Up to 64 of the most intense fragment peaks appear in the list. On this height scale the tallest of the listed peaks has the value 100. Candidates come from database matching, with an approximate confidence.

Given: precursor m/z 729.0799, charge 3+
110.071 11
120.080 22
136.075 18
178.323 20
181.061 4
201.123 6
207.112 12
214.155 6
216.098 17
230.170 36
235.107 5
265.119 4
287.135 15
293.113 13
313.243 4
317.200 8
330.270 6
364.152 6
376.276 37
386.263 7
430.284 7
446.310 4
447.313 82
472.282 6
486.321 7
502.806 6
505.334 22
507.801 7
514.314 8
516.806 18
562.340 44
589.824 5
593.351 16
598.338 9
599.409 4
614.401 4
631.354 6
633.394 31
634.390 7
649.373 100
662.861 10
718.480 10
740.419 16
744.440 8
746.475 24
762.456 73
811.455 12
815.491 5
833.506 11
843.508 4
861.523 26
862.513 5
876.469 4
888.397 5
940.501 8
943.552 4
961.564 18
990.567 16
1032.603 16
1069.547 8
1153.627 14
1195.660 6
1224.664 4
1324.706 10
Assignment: FK[+229.1629]QISQAYEVLSDAK[+229.1629] [99%]
Formula: C94[13C]8H163N21[15N]2O29; Monoisotopic mass: 2184.2196 Da; Share of listed intensity explained: 83%; Cleavages seen: 13 of 14; From protein: DnaJ homolog subfamily A member 1 (DNAJA1, P31689); Location: 45-59; Taxon: Homo sapiens; Neutral mass: 2184.218 Da; Order not shown by the fragments: F1-K2
Annotated peaks: 120.080 imm. F, 136.075 imm. Y, 201.123 int IS, 207.112 int AY-CO, 216.098 int SQ, 230.170 whole tag, 235.107 int AY, 265.119 int YE-CO, 287.135 int SQA, 293.113 int YE, 317.200 b3²⁺, 364.152 int AYE, 376.276 y1, 430.284 y2-NH3, 447.313 y2, 472.282 b6-H2O²⁺, 486.321 int K[+229.1629]Q, 505.334 b2, 507.801 b7-H2O²⁺, 516.806 b7²⁺, 562.340 y3, 589.824 b8-NH3²⁺, 598.338 b8²⁺, 599.409 int K[+229.1629]QI, 631.354 y4-H2O, 633.394 b3, 649.373 y4, 662.861 b9²⁺, 718.480 a4, 744.440 y5-H2O, 746.475 b4, 762.456 y5, 815.491 b5-H2O, 833.506 b5, 843.508 y6-H2O, 861.523 y6, 943.552 b6-H2O, 961.564 b6, 990.567 y7, 1032.603 b7, 1153.627 y8, 1195.660 b8, 1224.664 y9, 1324.706 b9

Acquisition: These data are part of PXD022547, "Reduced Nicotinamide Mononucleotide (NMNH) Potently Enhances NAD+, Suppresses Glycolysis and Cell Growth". Sample organism: Homo sapiens. Sample conditions: material: cultured cells. The protein sample was treated with trypsin for digestion. Spectra were acquired by HCD fragmentation; the instrument was Orbitrap Fusion Lumos.